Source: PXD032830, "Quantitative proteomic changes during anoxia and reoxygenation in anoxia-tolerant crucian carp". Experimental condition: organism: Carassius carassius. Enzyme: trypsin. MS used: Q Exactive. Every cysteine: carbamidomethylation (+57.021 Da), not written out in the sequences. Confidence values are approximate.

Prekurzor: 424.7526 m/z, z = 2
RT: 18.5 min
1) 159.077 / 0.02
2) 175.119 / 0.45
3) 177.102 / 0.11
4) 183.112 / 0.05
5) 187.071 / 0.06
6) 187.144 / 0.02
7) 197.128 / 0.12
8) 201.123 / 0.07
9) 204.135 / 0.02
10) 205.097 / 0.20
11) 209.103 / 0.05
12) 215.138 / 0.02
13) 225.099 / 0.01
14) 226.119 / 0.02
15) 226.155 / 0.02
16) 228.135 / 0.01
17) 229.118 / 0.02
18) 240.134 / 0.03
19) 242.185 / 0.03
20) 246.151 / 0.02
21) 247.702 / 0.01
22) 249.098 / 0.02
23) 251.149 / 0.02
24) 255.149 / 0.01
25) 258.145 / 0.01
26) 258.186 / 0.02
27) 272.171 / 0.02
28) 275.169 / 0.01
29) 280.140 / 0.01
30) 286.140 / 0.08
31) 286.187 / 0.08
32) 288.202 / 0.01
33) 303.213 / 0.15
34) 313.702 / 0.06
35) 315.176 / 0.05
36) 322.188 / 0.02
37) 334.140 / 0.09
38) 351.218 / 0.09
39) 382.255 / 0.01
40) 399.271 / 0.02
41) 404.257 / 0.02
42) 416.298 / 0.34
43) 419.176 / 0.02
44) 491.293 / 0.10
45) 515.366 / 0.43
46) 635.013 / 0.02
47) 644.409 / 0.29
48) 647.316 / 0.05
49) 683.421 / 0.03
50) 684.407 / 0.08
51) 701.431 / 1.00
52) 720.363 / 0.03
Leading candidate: FGEVLKR
Probability correct: 99%
PTMs: none | Chemical formula: C39H65N11O10 | Theoretical neutral mass: 847.4916 Da | Error: -1.1 ppm | Bonds covered: 6 of 6 | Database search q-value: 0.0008 | Neutral mass: 847.491 Da | Residues whose order the peaks leave open: none
Peaks accounted for: 175.119 y1; 303.213 y2; 416.298 y3; 515.366 y4; 258.186 y4++; 644.409 y5; 701.431 y6; 351.218 y6++; 205.097 b2; 334.140 b3; 286.187 y2-NH3; 399.271 y3-NH3; 313.702 y5-H2O++; 683.421 y6-H2O; 684.407 y6-NH3; 177.102 a2; 159.077 internal GE-CO; 187.071 internal GE; 201.123 internal EV-CO; 229.118 internal EV; 242.185 internal LK; 286.140 internal GEV